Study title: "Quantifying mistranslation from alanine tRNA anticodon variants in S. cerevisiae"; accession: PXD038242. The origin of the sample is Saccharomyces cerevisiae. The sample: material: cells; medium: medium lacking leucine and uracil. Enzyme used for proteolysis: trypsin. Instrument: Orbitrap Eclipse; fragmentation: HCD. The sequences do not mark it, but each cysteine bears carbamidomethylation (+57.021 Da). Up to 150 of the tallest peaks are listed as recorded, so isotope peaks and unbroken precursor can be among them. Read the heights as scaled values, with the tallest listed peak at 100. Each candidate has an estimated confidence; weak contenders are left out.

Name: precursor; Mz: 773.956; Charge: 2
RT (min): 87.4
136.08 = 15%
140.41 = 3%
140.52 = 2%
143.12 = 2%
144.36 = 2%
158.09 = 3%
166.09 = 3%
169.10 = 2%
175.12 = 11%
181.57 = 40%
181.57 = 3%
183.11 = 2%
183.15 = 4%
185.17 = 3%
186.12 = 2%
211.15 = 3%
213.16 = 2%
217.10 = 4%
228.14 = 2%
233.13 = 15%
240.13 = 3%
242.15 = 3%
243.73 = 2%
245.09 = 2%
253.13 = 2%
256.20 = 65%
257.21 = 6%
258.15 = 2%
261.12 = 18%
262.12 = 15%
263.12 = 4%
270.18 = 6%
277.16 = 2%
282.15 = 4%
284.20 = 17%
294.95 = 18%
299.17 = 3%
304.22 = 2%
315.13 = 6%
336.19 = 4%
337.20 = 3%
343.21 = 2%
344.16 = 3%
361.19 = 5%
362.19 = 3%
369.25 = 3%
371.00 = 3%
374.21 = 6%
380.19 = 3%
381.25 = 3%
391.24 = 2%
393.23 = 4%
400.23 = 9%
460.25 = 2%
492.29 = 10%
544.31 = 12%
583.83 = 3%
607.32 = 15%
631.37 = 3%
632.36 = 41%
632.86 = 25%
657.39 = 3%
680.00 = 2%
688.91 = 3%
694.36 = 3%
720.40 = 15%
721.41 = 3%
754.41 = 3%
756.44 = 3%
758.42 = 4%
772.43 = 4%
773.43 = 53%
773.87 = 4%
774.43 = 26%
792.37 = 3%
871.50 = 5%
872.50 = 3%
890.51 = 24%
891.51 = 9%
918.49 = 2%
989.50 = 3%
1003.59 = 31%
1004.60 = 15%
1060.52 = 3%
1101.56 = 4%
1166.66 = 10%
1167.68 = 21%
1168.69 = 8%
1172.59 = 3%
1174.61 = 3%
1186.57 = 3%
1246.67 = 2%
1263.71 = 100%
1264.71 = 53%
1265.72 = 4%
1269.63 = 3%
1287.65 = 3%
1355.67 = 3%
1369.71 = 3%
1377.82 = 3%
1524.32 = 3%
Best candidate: K[+42.0106]LPYLK[+42.0106]IDVFAR
ID confidence: fairly high
Close rivals: nothing close
Chemical formula: C75H119N17O18
Monoisotopic mass: 1545.8919 Da
Protein: Serine/threonine-protein kinase YPK1 (YPK1, P12688)
Location: 246-257
Organism: Saccharomyces cerevisiae
Neutral mass: 1545.897 Da
Order not shown by the fragments: F10-A11
Annotation:
- Y immonium, 136.08
- a1, 143.12
- y1-NH3, 158.09
- y1, 175.12
- LP-CO internal, 183.15
- LP internal, 211.15
- PY-CO internal, 233.13
- a2, 256.20
- a2 iso1, 257.21
- PY internal, 261.12
- YL internal, 277.16
- b2, 284.20
- LPY internal, 374.21
- b3, 381.25
- y3, 393.23
- y4, 492.29
- b4, 544.31
- y9++, 583.83
- y5, 607.32
- y10++, 632.36
- y10++ iso1, 632.86
- b5, 657.39
- y11++, 688.91
- y6, 720.40
- y6 iso1, 721.41
- PYLK[+42.0106]ID internal, 772.43
- y7, 890.51
- y7 iso1, 891.51
- y8, 1003.59
- y8 iso1, 1004.60
- y9, 1166.66
- y10, 1263.71
- y10 iso1, 1264.71
- y10 iso2, 1265.72